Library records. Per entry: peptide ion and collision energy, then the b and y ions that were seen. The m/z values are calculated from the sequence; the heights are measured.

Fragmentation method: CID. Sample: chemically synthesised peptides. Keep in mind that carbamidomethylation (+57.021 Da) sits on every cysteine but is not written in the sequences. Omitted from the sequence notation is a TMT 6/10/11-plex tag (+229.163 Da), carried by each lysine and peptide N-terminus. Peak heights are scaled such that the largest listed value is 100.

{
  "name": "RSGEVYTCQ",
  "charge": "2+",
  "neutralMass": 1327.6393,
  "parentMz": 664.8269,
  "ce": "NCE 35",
  "msms": [[307.107,16,"y2"],[330.187,11,"b4 2+"],[379.722,4,"b5 2+"],[386.271,8,"b1"],[408.155,8,"y3"],[461.253,16,"b6 2+"],[473.303,2,"b2"],[511.777,17,"b7 2+"],[530.325,8,"b3"],[571.218,11,"y4"],[591.792,100,"b8 2+"],[659.367,12,"b4"],[758.436,21,"b5"],[799.329,2,"y6"],[856.351,2,"y7"],[921.499,25,"b6"],[943.383,2,"y8"],[1022.547,15,"b7"],[1182.578,8,"b8"]]
}

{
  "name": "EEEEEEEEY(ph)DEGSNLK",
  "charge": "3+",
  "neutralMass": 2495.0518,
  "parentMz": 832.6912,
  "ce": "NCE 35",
  "msms": [[302.205,2,"y3 2+"],[345.721,9,"y4 2+"],[359.213,11,"b1"],[374.232,4,"y5 2+"],[376.276,100,"y1"],[438.753,4,"y6 2+"],[488.255,20,"b2"],[489.360,54,"y2"],[496.267,4,"y7 2+"],[603.403,37,"y3"],[617.298,17,"b3"],[617.781,15,"y8 2+"],[682.303,9,"y9 2+"],[690.435,35,"y4"],[746.341,28,"b4"],[747.456,72,"y5"],[811.345,100,"y11 2+"],[875.383,59,"b5"],[876.499,22,"y6"],[991.526,15,"y7"],[1004.426,39,"b6"],[1069.430,9,"y15 2+"],[1133.468,39,"b7"],[1234.555,7,"y8"],[1262.511,30,"b8"],[1363.598,4,"y9"],[1492.641,2,"y10"],[1505.541,24,"b9"],[1620.568,7,"b10"],[1621.683,4,"y11"]]
}

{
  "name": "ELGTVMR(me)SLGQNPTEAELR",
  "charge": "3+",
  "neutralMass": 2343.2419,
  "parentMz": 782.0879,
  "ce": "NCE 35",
  "msms": [[288.203,26,"y2"],[359.213,9,"b1"],[408.217,1,"y7 2+"],[472.297,5,"b2"],[488.283,14,"y4"],[515.799,5,"b7 2+"],[529.318,4,"b3"],[559.315,3,"b8 2+"],[614.320,2,"y11 2+"],[615.858,4,"b9 2+"],[617.325,4,"y5"],[630.366,7,"b4"],[644.368,4,"b10 2+"],[708.398,14,"b11 2+"],[718.373,3,"y6"],[729.434,14,"b5"],[742.894,2,"y13 2+"],[765.419,30,"b12 2+"],[808.415,3,"y14 2+"],[813.945,2,"b13 2+"],[815.426,24,"y7"],[857.949,1,"y15 2+"],[860.475,10,"b6"],[864.469,10,"b14 2+"],[908.473,2,"y16 2+"],[929.469,55,"y8"],[936.983,15,"y17 2+"],[964.509,27,"b16 2+"],[993.525,27,"y18 2+"],[1029.030,100,"b17 2+"],[1030.592,42,"b7"],[1057.527,6,"y9"],[1085.572,17,"b18 2+"],[1114.549,10,"y10"],[1227.633,5,"y11"],[1230.708,2,"b9"],[1314.665,6,"y12"],[1415.788,2,"b11"],[1529.831,3,"b12"]]
}

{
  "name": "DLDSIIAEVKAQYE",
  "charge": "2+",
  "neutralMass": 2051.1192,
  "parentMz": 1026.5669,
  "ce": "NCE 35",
  "msms": [[311.124,2,"y2"],[345.197,22,"b1"],[458.281,19,"b2"],[510.219,2,"y4"],[573.308,26,"b3"],[583.816,3,"y8 2+"],[640.358,3,"y9 2+"],[660.340,9,"b4"],[696.900,3,"y10 2+"],[740.416,1,"y11 2+"],[771.961,35,"b10 2+"],[773.424,24,"b5"],[797.930,14,"y12 2+"],[807.479,18,"b11 2+"],[854.472,20,"y13 2+"],[867.477,24,"y5"],[871.509,64,"b12 2+"],[886.508,29,"b6"],[953.040,100,"b13 2+"],[957.545,15,"b7"],[966.546,15,"y6"],[1086.588,18,"b8"],[1095.588,15,"y7"],[1166.625,18,"y8"],[1185.656,17,"b9"],[1279.710,12,"y9"],[1392.794,3,"y10"],[1479.826,21,"y11"],[1594.853,7,"y12"],[1613.951,2,"b11"],[1707.937,11,"y13"]]
}

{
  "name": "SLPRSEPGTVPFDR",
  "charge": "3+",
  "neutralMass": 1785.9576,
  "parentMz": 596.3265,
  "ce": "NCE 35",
  "msms": [[175.119,4,"y1"],[267.637,1,"y4 2+"],[317.202,2,"b1"],[342.224,8,"b4 2+"],[385.740,6,"b5 2+"],[430.286,8,"b2"],[437.214,12,"y3"],[444.732,4,"y8 2+"],[450.261,57,"b6 2+"],[498.787,2,"b7 2+"],[527.339,2,"b3"],[534.267,12,"y4"],[577.822,10,"b9 2+"],[627.356,23,"b10 2+"],[633.336,3,"y5"],[675.883,2,"b11 2+"],[679.347,4,"y12 2+"],[734.383,2,"y6"],[735.889,5,"y13 2+"],[749.417,7,"b12 2+"],[770.472,2,"b5"],[791.405,3,"y7"],[806.930,100,"b13 2+"],[888.457,33,"y8"],[899.515,3,"b6"],[1017.500,1,"y9"],[1104.532,3,"y10"],[1253.705,2,"b10"]]
}

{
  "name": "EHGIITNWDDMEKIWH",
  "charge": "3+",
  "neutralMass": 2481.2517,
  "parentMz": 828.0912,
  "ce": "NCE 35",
  "msms": [[248.639,1,"b2 2+"],[333.692,1,"b4 2+"],[342.156,13,"y2"],[359.213,2,"b1"],[390.234,2,"b5 2+"],[406.753,5,"y4 2+"],[440.758,4,"b6 2+"],[455.240,4,"y3"],[471.274,3,"y5 2+"],[496.272,4,"b2"],[497.780,4,"b7 2+"],[536.794,12,"y6 2+"],[553.293,6,"b3"],[590.819,6,"b8 2+"],[594.308,7,"y7 2+"],[648.333,4,"b9 2+"],[666.377,13,"b4"],[705.846,23,"b10 2+"],[744.861,8,"y9 2+"],[771.366,6,"b11 2+"],[779.461,15,"b5"],[801.882,5,"y10 2+"],[812.498,18,"y4"],[835.888,3,"b12 2+"],[852.406,2,"y11 2+"],[880.509,3,"b6"],[908.948,3,"y12 2+"],[941.541,8,"y5"],[965.490,14,"y13 2+"],[994.001,3,"y14 2+"],[994.552,9,"b7"],[1014.517,42,"b13 2+"],[1062.530,14,"y15 2+"],[1071.059,100,"b14 2+"],[1072.581,8,"y6"],[1164.098,71,"b15 2+"],[1180.631,2,"b8"],[1187.608,4,"y7"],[1295.658,8,"b9"],[1302.635,4,"y8"],[1410.685,11,"b10"],[1488.714,1,"y9"],[1670.768,3,"b12"]]
}

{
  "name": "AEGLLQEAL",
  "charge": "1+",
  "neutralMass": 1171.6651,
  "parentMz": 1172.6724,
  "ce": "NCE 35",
  "msms": [[430.250,11,"b2"],[487.271,17,"b3"],[600.355,42,"b4"],[713.440,48,"b5"],[841.498,58,"b6"],[872.472,2,"y8"],[970.541,100,"b7"],[1041.578,87,"b8"]]
}

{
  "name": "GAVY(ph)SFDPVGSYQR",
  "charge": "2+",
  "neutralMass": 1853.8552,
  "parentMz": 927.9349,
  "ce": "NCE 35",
  "msms": [[287.192,1,"b1"],[358.229,3,"b2"],[457.297,4,"b3"],[553.273,1,"y4"],[610.294,5,"y5"],[700.327,3,"b4"],[787.359,1,"b5"],[806.416,100,"y7"],[934.427,2,"b6"],[1049.454,87,"b7"],[1155.543,2,"y10"],[1245.575,3,"b9"],[1302.597,1,"b10"],[1398.573,2,"y11"],[1497.641,2,"y12"],[1680.751,1,"b13"]]
}

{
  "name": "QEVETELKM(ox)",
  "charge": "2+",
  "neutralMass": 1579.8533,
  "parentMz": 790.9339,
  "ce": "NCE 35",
  "msms": [[358.229,14,"b1"],[487.271,33,"b2"],[523.311,6,"y2"],[547.802,1,"y7 2+"],[586.340,18,"b3"],[636.395,12,"y3"],[708.411,100,"b8 2+"],[715.382,33,"b4"],[765.438,4,"y4"],[816.430,7,"b5"],[866.485,12,"y5"],[945.473,25,"b6"],[995.528,11,"y6"],[1058.557,16,"b7"],[1094.596,14,"y7"],[1223.639,8,"y8"]]
}

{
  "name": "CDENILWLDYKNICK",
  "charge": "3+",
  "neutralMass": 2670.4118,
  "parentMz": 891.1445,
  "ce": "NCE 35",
  "msms": [[376.276,8,"y1"],[390.201,3,"b1"],[505.228,16,"b2"],[536.306,12,"y2"],[560.849,3,"y5 2+"],[634.270,9,"b3"],[642.381,100,"y6 2+"],[649.390,7,"y3"],[699.894,8,"y7 2+"],[748.313,16,"b4"],[756.436,12,"y8 2+"],[763.433,16,"y4"],[849.476,18,"y9 2+"],[861.397,29,"b5"],[906.018,9,"y10 2+"],[955.000,9,"b11 2+"],[962.560,6,"y11 2+"],[974.481,25,"b6"],[1012.022,11,"b12 2+"],[1019.582,6,"y12 2+"],[1068.564,12,"b13 2+"],[1084.103,22,"y13 2+"],[1120.691,4,"y5"],[1141.616,8,"y14 2+"],[1148.579,7,"b14 2+"],[1160.561,10,"b7"],[1273.645,5,"b8"],[1283.755,6,"y6"],[1388.672,30,"b9"],[1398.781,5,"y7"],[1511.866,3,"y8"],[1551.735,2,"b10"],[1697.945,2,"y9"],[1811.029,2,"y10"]]
}

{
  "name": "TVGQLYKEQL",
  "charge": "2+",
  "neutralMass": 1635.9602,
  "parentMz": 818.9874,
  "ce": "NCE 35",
  "msms": [[331.218,9,"b1"],[430.286,14,"b2"],[487.308,9,"b3"],[615.366,20,"b4"],[624.889,39,"b7 2+"],[653.882,2,"y9 2+"],[689.411,82,"b8 2+"],[728.450,14,"b5"],[746.461,22,"y4"],[753.440,100,"b9 2+"],[891.514,15,"b6"],[909.524,27,"y5"],[1022.608,20,"y6"],[1150.667,5,"y7"],[1207.688,33,"y8"],[1248.772,1,"b7"],[1306.757,18,"y9"],[1377.814,3,"b8"]]
}

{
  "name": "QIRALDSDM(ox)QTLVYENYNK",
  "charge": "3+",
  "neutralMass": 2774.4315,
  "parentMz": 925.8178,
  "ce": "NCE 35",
  "msms": [[314.211,3,"b3 2+"],[358.229,3,"b1"],[376.276,13,"y1"],[448.737,2,"y5 2+"],[463.785,40,"b6 2+"],[471.313,3,"b2"],[490.319,19,"y2"],[507.301,3,"b7 2+"],[530.269,3,"y6 2+"],[564.814,71,"b8 2+"],[579.803,3,"y7 2+"],[627.414,5,"b3"],[636.345,2,"y8 2+"],[638.332,5,"b9 2+"],[653.382,23,"y3"],[686.869,2,"y9 2+"],[698.451,8,"b4"],[702.361,16,"b10 2+"],[750.898,8,"y10 2+"],[752.885,34,"b11 2+"],[767.425,47,"y4"],[809.427,79,"b12 2+"],[811.535,10,"b5"],[824.416,2,"y11 2+"],[858.961,100,"b13 2+"],[881.930,11,"y12 2+"],[896.468,47,"y5"],[926.562,6,"b6"],[940.493,19,"b14 2+"],[1005.014,35,"b15 2+"],[1013.594,3,"b7"],[1059.531,89,"y6"],[1062.036,23,"b16 2+"],[1128.621,11,"b8"],[1143.567,8,"b17 2+"],[1153.070,2,"y17 2+"],[1158.599,35,"y7"],[1200.589,10,"b18 2+"],[1209.612,6,"y18 2+"],[1271.683,10,"y8"],[1275.656,3,"b9"],[1372.731,3,"y9"],[1403.715,3,"b10"],[1504.763,2,"b11"],[1617.847,2,"b12"],[1647.825,8,"y11"],[1716.915,3,"b13"],[1849.884,5,"y13"]]
}